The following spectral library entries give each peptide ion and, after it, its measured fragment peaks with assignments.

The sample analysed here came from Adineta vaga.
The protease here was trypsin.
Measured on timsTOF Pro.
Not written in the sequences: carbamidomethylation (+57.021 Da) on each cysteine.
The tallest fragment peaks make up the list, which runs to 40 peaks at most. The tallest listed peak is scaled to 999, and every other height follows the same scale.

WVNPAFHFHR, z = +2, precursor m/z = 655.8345
241.135 75
258.158 115 a2
267.150 72
286.148 138
286.156 139 b2
383.176 40 b3-NH3
400.199 149 b3
459.250 93 y3
496.233 57
504.745 106 y8-NH3++
513.260 317 y8++
559.315 71
567.271 99
596.305 134 y4
598.309 49
624.265 45
687.404 83
715.353 42 b6
726.352 47 y5-NH3
737.356 52 internal PAFHFH
743.372 347 y5
758.444 67
807.397 39
814.413 297 y6
851.413 46
887.483 106
893.457 39
895.441 51
911.465 999 y7
964.457 38
1008.479 39 y8-NH3
1016.528 158
1025.505 729 y8
1032.540 44
1124.577 276 y9
1135.539 304
1136.568 58
1163.603 181
1292.635 328
1311.665 538
Reliability: high